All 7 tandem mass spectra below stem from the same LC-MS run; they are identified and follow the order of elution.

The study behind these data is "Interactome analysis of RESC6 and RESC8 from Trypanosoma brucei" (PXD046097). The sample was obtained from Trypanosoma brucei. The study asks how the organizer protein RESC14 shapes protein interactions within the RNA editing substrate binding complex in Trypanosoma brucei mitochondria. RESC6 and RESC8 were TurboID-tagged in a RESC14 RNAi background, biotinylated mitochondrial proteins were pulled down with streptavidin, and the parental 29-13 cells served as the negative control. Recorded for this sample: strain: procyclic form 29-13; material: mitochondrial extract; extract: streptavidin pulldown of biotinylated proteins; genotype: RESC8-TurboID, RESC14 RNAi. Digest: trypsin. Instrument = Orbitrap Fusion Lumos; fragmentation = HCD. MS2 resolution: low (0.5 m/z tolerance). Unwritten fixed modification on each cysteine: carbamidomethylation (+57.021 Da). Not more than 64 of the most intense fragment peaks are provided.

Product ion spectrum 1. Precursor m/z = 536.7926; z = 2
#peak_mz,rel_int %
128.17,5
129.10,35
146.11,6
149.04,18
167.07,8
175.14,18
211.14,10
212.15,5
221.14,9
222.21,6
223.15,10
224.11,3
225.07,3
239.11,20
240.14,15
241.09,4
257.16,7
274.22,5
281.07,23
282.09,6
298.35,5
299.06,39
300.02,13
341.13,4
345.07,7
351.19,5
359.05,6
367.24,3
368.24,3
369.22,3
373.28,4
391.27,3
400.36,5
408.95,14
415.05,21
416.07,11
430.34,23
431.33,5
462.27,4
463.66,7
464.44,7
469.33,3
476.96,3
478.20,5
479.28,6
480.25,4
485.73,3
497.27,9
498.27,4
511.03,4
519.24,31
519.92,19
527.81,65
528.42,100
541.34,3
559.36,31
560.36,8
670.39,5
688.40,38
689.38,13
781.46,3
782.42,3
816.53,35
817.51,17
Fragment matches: 175.14 (y(1)), 239.11 (b(2)-H2O), 274.22 (y(2)), 367.24 (b(3)-H2O), 373.28 (y(3)), 408.95 (y(7)^2), 430.34 (y(4)), 431.33 (y(4) iso1), 497.27 (b(4)-NH3), 498.27 (b(4)-NH3 iso1), 527.81 (precursor-H2O^2), 541.34 (y(5)-H2O), 559.36 (y(5)), 560.36 (y(5) iso1), 670.39 (y(6)-H2O), 688.40 (y(6)), 689.38 (y(6) iso1), 781.46 (b(7)-H2O), 782.42 (b(7)-NH3), 816.53 (y(7)), 817.51 (y(7) iso1)
Likeliest peptide: QQKEEGVVR [almost certain]
Theoretical neutral mass: 1071.5673 Da
Share of listed intensity explained: 40%

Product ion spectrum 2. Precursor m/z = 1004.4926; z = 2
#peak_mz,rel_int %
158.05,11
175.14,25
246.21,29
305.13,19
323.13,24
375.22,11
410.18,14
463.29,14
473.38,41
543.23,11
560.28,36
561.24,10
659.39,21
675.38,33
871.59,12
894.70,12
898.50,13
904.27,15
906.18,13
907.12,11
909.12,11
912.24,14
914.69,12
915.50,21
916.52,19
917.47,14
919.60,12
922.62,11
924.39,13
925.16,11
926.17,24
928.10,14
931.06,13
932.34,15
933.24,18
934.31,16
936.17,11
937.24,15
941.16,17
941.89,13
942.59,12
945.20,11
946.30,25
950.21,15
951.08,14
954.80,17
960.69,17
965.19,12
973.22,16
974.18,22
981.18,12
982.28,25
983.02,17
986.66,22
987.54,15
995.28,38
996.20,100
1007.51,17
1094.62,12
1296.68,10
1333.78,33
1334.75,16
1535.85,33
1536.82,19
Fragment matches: 175.14 (y(1)), 473.38 (y(4)), 543.23 (b(4)), 675.38 (y(6)), 904.27 (y(8) or b(7)), 986.66 (b(8)-NH3), 987.54 (b(8)-NH3 iso1), 995.28 (precursor-H2O^2), 1333.78 (b(11)), 1334.75 (b(11) iso1), 1535.85 (b(13)), 1536.82 (b(13) iso1)
Likeliest peptide: RQEEVVYVTNDSDQGLR [highly likely]
Theoretical neutral mass: 2006.9657 Da
Share of listed intensity explained: 25%

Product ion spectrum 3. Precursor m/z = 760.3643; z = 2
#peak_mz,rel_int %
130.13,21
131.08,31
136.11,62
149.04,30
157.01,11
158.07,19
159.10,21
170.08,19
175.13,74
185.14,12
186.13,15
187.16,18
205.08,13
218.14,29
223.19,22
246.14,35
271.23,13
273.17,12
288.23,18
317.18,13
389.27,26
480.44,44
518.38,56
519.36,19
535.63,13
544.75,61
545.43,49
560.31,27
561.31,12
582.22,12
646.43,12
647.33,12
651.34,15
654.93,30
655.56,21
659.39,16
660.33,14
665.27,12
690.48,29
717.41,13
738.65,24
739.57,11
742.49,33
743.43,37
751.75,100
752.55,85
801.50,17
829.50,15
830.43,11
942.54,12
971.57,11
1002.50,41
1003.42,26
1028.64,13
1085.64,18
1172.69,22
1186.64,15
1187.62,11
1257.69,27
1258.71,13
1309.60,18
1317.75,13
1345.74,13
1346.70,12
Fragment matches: 175.13 (y(1)), 218.14 (a(2)), 246.14 (b(2)), 271.23 (y(2)-NH3), 288.23 (y(2)), 317.18 (b(3)), 389.27 (y(3)), 480.44 (y(8)^2), 518.38 (y(4)), 519.36 (y(4) iso1), 544.75 (y(9)^2), 690.48 (y(6)), 751.75 (precursor-H2O^2), 829.50 (y(7)-NH3), 942.54 (y(8)-NH3), 1002.50 (b(9)), 1003.42 (b(9) iso1), 1186.64 (y(10)-NH3), 1187.62 (y(10)-NH3 iso1), 1257.69 (y(11)-NH3), 1258.71 (y(11)-NH3 iso1), 1345.74 (b(12)), 1346.70 (b(12) iso1)
Likeliest peptide: NMADELRGDETLR [almost certain]
Theoretical neutral mass: 1518.7097 Da
Share of listed intensity explained: 44%

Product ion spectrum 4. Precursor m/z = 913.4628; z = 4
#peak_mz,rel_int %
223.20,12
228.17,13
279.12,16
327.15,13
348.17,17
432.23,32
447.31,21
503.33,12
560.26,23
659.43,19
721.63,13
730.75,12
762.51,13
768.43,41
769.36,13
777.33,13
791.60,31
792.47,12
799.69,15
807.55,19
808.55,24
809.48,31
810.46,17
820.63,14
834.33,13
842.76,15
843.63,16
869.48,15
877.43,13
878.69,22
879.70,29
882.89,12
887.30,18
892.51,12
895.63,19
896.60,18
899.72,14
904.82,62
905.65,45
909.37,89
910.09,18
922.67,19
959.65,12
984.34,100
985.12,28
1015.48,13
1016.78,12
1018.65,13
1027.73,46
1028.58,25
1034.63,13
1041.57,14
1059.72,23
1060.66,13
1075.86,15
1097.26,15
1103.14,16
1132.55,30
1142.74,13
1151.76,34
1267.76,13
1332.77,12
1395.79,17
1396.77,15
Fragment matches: 503.33 (y(4)), 799.69 (b(14)^2), 909.37 (precursor-H2O^4), 984.34 (y(18)^2), 1027.73 (y(19)^2), 1075.86 (y(29)^3), 1132.55 (b(10)), 1332.77 (b(12))
Likeliest peptide: QQAVADRYSIAEQHSPLPLTTGVDRDALDEAQR [highly likely]
Theoretical neutral mass: 3649.8085 Da
Share of listed intensity explained: 23%

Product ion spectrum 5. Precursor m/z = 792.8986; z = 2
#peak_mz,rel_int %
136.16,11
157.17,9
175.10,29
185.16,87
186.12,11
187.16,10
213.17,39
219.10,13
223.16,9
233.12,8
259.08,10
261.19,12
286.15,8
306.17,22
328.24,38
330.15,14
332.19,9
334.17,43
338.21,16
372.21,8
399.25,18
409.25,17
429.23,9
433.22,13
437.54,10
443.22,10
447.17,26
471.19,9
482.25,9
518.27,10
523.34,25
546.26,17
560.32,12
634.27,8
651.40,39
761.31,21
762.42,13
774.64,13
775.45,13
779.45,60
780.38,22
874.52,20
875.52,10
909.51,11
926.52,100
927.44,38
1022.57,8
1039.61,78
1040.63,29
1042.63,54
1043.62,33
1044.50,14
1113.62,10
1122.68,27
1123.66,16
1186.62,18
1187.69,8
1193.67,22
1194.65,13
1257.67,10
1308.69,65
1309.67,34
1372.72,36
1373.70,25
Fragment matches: 136.16 (immonium Y), 157.17 (y(1)-H2O), 175.10 (y(1)), 185.16 (a(2)), 213.17 (b(2)), 328.24 (b(3)), 338.21 (y(2)), 399.25 (b(4)), 409.25 (y(3)), 518.27 (a(5)), 523.34 (y(4)), 546.26 (b(5)), 634.27 (y(5)-NH3), 651.40 (y(5)), 779.45 (y(6)), 780.38 (y(6) iso1), 909.51 (y(7)-NH3), 926.52 (y(7)), 927.44 (y(7) iso1), 1022.57 (y(8)-NH3), 1039.61 (y(8)), 1040.63 (y(8) iso1), 1186.62 (y(9)), 1187.69 (y(9) iso1), 1257.67 (y(10)), 1372.72 (y(11)), 1373.70 (y(11) iso1)
Likeliest peptide: IVDAM(+15.99)LFQQNAYR [almost certain]
Theoretical neutral mass: 1583.7766 Da
Share of listed intensity explained: 55%

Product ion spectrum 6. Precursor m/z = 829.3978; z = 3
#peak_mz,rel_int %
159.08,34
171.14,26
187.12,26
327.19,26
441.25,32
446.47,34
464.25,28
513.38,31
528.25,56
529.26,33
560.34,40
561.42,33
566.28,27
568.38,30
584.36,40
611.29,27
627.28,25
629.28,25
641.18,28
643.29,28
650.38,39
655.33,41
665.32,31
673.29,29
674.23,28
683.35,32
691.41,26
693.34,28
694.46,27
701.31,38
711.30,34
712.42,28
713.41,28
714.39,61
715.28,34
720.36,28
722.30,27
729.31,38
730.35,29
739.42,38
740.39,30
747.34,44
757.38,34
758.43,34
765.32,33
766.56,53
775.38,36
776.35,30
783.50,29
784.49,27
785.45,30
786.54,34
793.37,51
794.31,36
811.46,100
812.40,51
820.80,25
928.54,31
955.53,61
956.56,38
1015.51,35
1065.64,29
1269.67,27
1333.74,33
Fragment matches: 159.08 (immonium W), 327.19 (b(3)-H2O), 441.25 (y(3)), 513.38 (b(5)), 528.25 (y(4)), 566.28 (b(6)-H2O), 584.36 (b(6)), 627.28 (a(7)), 655.33 (b(7)), 714.39 (y(5)), 715.28 (y(5) iso1), 766.56 (y(13)^2), 928.54 (y(7)), 955.53 (b(10)), 956.56 (b(10) iso1), 1015.51 (y(8)), 1333.74 (y(11))
Likeliest peptide: TDKPAAAEGNPTGFNSTLWSM(+15.99)FK [almost certain]
Theoretical neutral mass: 2485.1584 Da
Share of listed intensity explained: 30%

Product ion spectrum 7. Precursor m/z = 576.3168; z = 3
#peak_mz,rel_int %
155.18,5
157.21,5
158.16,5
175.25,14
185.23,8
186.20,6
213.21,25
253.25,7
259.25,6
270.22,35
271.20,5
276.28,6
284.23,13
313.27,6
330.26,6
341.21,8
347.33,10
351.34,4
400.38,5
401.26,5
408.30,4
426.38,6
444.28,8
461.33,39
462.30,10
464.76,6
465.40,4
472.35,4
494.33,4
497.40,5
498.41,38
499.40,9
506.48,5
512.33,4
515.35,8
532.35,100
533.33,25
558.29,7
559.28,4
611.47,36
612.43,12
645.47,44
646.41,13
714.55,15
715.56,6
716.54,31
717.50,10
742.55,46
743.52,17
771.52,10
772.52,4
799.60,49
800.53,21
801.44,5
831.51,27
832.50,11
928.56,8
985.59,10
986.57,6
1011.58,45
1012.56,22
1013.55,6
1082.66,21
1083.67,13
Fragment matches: 157.21 (y(1)-H2O), 175.25 (y(1)), 253.25 (b(2)-NH3), 259.25 (y(2)-NH3), 270.22 (b(2)), 276.28 (y(2)), 330.26 (y(3)-NH3), 347.33 (y(3)), 400.38 (b(7)^2), 444.28 (y(4)-NH3), 461.33 (y(4)), 462.30 (y(4) iso1), 464.76 (y(9)^2), 497.40 (b(9)-H2O^2), 498.41 (b(4)), 499.40 (b(4) iso1), 506.48 (b(9)^2), 515.35 (y(5)-NH3), 532.35 (y(5)), 533.33 (y(5) iso1), 611.47 (b(5)), 612.43 (b(5) iso1), 645.47 (y(6)), 646.41 (y(6) iso1), 714.55 (a(6)), 716.54 (y(7)), 717.50 (y(7) iso1), 742.55 (b(6)), 743.52 (b(6) iso1), 771.52 (a(7)), 799.60 (b(7)), 800.53 (b(7) iso1), 831.51 (y(8)), 832.50 (y(8) iso1), 928.56 (y(9)), 985.59 (y(10)), 986.57 (y(10) iso1), 1011.58 (b(9)), 1012.56 (b(9) iso1), 1082.66 (b(10)), 1083.67 (b(10) iso1)
Likeliest peptide: LRLDLMGPDALANATR [almost certain]
Theoretical neutral mass: 1725.9196 Da
Share of listed intensity explained: 84%